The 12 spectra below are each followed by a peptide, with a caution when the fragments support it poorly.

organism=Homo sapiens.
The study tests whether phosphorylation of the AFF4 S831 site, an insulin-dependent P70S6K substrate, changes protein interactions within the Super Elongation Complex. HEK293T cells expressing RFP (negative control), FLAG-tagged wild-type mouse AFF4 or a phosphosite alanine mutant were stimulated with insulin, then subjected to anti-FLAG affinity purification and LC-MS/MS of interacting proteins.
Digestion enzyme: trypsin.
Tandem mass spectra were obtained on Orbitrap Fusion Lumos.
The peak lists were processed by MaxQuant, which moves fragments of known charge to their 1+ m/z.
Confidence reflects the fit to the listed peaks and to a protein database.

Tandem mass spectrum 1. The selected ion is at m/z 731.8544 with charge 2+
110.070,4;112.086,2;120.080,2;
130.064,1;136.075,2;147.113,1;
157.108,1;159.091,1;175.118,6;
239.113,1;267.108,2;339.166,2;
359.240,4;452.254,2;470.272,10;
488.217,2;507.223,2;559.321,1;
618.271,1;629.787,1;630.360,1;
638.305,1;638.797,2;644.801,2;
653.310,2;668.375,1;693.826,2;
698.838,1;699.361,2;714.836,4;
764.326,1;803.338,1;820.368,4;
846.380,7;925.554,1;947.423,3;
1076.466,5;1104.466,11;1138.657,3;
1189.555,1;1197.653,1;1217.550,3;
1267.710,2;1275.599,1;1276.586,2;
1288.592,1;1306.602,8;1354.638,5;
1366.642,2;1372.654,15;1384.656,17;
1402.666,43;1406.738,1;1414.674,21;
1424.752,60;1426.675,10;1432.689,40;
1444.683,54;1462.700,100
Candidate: RNTAM[Oxidation]DAQEALAR
Confidence: low
Neutral mass: 1461.694 Da
Marked peaks:
y1 175.118
y3 359.240
y5 559.321
y12 1306.602
b10 1104.466
b11 1217.550
b12 1288.592
b12++ 644.801
y1-H2O 157.108
a11 1189.555
parent 1462.700
imm(R-NH3) 112.086

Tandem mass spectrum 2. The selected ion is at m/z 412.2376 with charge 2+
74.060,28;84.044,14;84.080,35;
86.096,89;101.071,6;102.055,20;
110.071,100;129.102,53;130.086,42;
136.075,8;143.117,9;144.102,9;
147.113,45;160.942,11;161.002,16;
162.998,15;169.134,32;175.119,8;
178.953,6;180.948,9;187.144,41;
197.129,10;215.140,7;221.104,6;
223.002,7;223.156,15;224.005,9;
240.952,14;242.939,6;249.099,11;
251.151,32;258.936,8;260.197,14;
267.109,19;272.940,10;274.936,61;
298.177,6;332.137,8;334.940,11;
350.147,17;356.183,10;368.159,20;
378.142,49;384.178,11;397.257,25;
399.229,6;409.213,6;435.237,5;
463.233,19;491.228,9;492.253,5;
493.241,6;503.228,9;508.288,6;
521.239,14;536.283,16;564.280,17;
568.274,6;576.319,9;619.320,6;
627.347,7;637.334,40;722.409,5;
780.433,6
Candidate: TLTE[Dehydrated]HLK
Confidence: low
Other possibilities: T[Dehydrated]LTEHLK [very low]; TLT[Dehydrated]EHLK [very low]
Neutral mass: 822.461 Da
Marked peaks under the best match:
y1 147.113
y2 260.197
y3 397.257
y4 508.288
b2 215.140
b5 564.280
y1-H2O 129.102
y1-NH3 130.086
b2-H2O 197.129
b3-H2O 298.177
b4-H2O 409.213
a1 74.060
a2 187.144
a5 536.283
int(TE[Dehydrated]H-H2O) 332.137
int(TE[Dehydrated]H) 350.147
int(LTE[Dehydrated]H) 463.233
imm(K-NH3) 84.080
imm(L/I) 86.096
imm(H) 110.071

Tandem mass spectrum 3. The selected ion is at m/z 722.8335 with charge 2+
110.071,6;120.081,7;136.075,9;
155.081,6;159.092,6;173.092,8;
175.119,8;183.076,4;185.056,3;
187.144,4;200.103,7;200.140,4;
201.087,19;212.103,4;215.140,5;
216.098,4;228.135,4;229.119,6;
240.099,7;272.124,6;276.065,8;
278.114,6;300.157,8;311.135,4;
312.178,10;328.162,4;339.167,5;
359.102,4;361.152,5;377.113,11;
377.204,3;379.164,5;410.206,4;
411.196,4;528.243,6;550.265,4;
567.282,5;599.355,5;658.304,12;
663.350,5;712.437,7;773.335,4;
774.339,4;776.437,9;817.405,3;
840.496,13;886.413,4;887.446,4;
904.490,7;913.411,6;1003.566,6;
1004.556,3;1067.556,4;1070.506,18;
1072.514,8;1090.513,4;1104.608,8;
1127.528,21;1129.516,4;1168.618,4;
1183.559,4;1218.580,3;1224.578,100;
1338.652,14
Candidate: C[+58.0055]DTYQLIM[+15.9949]EVR
Confidence: fairly high
Neutral mass: 1443.652 Da
Marked peaks:
y1 175.119
y4 550.265
y5 663.350
y6 776.437
y7 904.490
y8 1067.556
y5-CH4SO 599.355
y6-CH4SO 712.437
y7-CH4SO 840.496
y9-CH4SO 1104.608
imm(Y) 136.075

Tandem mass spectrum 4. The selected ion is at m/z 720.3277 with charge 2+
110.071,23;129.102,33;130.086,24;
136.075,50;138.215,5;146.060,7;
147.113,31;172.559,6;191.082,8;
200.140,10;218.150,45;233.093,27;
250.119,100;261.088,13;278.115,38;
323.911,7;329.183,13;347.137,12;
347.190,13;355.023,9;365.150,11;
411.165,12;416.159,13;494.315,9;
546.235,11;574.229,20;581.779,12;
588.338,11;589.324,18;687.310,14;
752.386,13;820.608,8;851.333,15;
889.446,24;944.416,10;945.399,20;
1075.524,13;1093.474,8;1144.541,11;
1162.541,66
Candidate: NYSADHYLQ[Deamidated]EAK
Confidence: high
Formula: C63H90N16O23 | Precursor mass error: +3.0 ppm | Bond coverage: 8 of 11 | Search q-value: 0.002 | Neutral mass: 1438.641 Da
Marked peaks:
y1 147.113
y2 218.150
y3 347.190
y5 589.324
y6 752.386
y7 889.446
y9 1075.524
y10 1162.541
y10++ 581.779
b2 278.115
b3 365.150
b7 851.333
b9 1093.474
y1-H2O 129.102
y1-NH3 130.086
y2-H2O 200.140
y3-H2O 329.183
y10-H2O 1144.541
b2-NH3 261.088
b3-H2O 347.137
a2 250.119
int(SADH) 411.165
int(DHY) 416.159
imm(H) 110.071
imm(Y) 136.075

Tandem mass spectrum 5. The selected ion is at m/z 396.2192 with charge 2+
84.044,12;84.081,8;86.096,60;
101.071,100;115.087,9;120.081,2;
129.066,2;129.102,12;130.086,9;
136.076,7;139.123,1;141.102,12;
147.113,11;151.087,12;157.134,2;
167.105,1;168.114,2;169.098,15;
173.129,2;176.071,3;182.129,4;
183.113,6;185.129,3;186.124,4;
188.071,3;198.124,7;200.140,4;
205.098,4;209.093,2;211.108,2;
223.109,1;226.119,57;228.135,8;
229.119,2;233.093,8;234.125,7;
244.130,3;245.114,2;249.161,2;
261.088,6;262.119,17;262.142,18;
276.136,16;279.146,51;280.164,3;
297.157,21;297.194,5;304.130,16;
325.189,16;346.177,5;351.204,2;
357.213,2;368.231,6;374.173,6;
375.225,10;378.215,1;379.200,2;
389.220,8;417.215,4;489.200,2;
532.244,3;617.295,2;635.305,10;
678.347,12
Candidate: LAS[Dehydrated]YLDK
Confidence: medium
Neutral mass: 790.424 Da
Marked peaks:
y1 147.113
y2 262.142
y3 375.225
y6 678.347
b2 185.129
b4 417.215
y1-H2O 129.102
y1-NH3 130.086
y2-H2O 244.130
y2-NH3 245.114
y3-H2O 357.213
a2 157.134
a4 389.220
int(AS[Dehydrated]Y) 304.130
int(S[Dehydrated]YL) 346.177
imm(K-NH3) 84.081
imm(L/I) 86.096
imm(Y) 136.076

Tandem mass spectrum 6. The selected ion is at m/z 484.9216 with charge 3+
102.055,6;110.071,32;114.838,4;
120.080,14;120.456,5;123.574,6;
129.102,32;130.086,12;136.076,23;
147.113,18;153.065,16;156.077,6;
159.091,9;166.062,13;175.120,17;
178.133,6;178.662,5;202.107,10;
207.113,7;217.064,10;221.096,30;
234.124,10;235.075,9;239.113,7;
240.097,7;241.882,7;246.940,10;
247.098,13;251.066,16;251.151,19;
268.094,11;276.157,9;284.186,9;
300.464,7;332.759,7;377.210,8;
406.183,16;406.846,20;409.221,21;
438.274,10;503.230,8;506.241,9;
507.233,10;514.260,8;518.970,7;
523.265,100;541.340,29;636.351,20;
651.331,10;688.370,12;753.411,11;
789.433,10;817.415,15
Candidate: KLALDM[Oxidation]EINAYR
Confidence: high
Formula: C63H105N17O20S | Precursor mass error: -0.9 ppm | Bond coverage: 6 of 11 | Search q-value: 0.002 | Neutral mass: 1451.743 Da
Marked peaks:
y1 175.120
y3 409.221
y4 523.265
y5 636.351
b5 541.340
b6 688.370
b7 817.415
y4-NH3 506.241
b9-NH3++ 514.260
imm(E) 102.055
imm(Y) 136.076

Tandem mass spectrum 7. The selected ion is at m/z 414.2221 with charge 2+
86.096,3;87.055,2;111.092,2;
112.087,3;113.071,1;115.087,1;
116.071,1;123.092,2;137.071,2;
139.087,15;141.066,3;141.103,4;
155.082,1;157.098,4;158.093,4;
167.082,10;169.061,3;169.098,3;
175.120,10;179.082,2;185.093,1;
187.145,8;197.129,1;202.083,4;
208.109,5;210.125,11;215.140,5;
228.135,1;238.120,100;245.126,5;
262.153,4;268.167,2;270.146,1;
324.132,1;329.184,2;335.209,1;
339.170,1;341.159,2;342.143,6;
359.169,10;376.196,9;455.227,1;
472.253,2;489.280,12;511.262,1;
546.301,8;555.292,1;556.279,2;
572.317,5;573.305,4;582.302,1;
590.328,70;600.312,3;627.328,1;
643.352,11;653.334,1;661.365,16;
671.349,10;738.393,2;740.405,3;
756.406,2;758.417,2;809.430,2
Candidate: S[Dehydrated]PSKSPSR
Confidence: very low
Neutral mass: 826.430 Da
Marked peaks:
y1 175.120
y2 262.153
y6 661.365
y7 758.417
b2 167.082
b7 653.334
y1-NH3 158.093
y2-NH3 245.126
y6-H2O 643.352
y7-H2O 740.405
a2 139.087
imm(R-NH3) 112.087

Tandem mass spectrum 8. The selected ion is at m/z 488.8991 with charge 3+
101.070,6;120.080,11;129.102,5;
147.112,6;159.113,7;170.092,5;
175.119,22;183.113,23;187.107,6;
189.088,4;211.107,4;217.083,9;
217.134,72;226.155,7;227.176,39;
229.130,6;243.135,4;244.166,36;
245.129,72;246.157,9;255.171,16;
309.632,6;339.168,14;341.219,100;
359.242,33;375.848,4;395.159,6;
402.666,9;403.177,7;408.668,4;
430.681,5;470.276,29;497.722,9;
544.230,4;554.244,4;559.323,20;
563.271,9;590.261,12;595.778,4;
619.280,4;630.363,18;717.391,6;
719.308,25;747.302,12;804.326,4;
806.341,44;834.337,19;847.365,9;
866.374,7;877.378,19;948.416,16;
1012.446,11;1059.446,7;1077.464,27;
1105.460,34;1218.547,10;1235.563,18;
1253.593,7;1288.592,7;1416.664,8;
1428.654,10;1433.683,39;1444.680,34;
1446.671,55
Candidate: no peptide assigned
Neutral mass: 1463.675 Da

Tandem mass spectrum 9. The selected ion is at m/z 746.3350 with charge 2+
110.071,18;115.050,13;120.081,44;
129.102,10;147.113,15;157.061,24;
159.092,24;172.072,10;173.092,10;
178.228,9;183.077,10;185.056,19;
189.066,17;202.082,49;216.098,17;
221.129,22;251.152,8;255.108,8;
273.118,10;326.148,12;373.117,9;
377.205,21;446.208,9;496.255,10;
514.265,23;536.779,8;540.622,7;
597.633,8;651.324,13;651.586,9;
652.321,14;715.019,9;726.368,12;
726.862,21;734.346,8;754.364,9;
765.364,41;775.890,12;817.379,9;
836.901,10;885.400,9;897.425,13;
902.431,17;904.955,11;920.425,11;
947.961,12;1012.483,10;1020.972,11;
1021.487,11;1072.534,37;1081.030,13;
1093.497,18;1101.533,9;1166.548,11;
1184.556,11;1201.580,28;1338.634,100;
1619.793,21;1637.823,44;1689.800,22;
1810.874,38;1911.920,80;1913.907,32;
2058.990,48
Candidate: NM[Oxidation]EAQHNDLEFK
Confidence: low
Neutral mass: 1490.655 Da
Marked peaks:
y1 147.113
y5 651.324
y6 765.364
y7 902.431
y9 1101.533
y1-H2O 129.102
y7-NH3 885.400
y8-H2O 1012.483
b3-H2O 373.117
imm(H) 110.071
imm(F) 120.081

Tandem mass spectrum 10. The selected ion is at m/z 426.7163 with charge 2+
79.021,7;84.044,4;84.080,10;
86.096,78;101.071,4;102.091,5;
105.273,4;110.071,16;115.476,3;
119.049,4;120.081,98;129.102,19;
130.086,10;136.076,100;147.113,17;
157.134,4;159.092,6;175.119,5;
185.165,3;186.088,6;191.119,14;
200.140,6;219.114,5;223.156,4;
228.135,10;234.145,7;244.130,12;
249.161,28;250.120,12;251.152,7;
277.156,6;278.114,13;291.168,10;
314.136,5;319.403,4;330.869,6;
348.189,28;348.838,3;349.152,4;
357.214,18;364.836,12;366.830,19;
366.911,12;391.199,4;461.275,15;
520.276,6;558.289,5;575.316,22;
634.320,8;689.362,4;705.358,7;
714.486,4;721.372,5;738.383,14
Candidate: FANYID[Dehydrated]K
Confidence: medium
Neutral mass: 851.418 Da
Marked peaks:
y1 147.113
y2 244.130
y3 357.214
y4 520.276
y5 634.320
y6 705.358
b2 219.114
y1-H2O 129.102
y1-NH3 130.086
a2 191.119
int(AN) 186.088
int(YI-CO) 249.161
int(NY-CO) 250.120
int(YI) 277.156
int(NY) 278.114
int(ANY) 349.152
int(NYI) 391.199
imm(K-NH3) 84.080
imm(L/I) 86.096
imm(F) 120.081
imm(Y) 136.076

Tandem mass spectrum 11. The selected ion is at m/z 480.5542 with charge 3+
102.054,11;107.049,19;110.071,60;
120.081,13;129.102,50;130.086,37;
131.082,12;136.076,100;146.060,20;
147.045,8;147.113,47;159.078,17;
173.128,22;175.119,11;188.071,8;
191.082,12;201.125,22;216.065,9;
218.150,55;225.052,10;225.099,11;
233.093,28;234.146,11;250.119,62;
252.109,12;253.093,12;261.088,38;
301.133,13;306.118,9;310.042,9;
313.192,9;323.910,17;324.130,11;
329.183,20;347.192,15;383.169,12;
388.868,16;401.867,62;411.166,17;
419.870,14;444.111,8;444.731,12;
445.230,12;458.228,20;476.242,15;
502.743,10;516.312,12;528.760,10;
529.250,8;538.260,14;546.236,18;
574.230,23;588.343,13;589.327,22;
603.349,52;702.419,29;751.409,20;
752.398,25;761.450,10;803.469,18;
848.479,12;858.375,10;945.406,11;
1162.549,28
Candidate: NYSADHYLQ[Deamidated]EAK
Confidence: high
Formula: C63H90N16O23 | Precursor mass error: +3.0 ppm | Bond coverage: 10 of 11 | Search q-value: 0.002 | Neutral mass: 1438.641 Da
Marked peaks:
y1 147.113
y2 218.150
y3 347.192
y4 476.242
y5 589.327
y6 752.398
y7++ 445.230
y8++ 502.743
y9++ 538.260
y10 1162.549
y1-H2O 129.102
y1-NH3 130.086
y2-NH3 201.125
y3-H2O 329.183
y4-H2O 458.228
y9-H2O++ 529.250
b2-NH3 261.088
a2 250.119
int(SA-CO) 131.082
int(SA) 159.078
int(DH-CO) 225.099
int(DH) 253.093
int(HY) 301.133
int(SADH) 411.166
imm(E) 102.054
imm(H) 110.071
imm(Y) 136.076

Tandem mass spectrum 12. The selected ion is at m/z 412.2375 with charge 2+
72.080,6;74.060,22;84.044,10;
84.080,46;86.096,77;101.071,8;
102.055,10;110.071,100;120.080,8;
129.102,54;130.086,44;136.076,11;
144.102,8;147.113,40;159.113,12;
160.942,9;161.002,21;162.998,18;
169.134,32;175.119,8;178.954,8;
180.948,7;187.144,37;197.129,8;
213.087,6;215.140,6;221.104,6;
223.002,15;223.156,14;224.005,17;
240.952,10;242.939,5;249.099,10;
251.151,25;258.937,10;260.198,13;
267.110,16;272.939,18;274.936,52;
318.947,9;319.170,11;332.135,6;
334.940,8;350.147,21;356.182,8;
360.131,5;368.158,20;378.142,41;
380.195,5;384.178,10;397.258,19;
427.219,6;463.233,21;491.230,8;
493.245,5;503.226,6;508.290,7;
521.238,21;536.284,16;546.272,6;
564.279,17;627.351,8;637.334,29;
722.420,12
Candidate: TLTE[Dehydrated]HLK
Confidence: medium
Other possibilities: TLT[Dehydrated]EHLK [very low]
Neutral mass: 822.460 Da
Marked peaks under the best match:
y1 147.113
y2 260.198
y3 397.258
y4 508.290
y6 722.420
b2 215.140
b4 427.219
b5 564.279
y1-H2O 129.102
y1-NH3 130.086
b2-H2O 197.129
b5-H2O 546.272
a1 74.060
a2 187.144
a5 536.284
int(TE[Dehydrated]H-H2O) 332.135
int(TE[Dehydrated]H) 350.147
int(LTE[Dehydrated]H) 463.233
imm(K-NH3) 84.080
imm(L/I) 86.096
imm(H) 110.071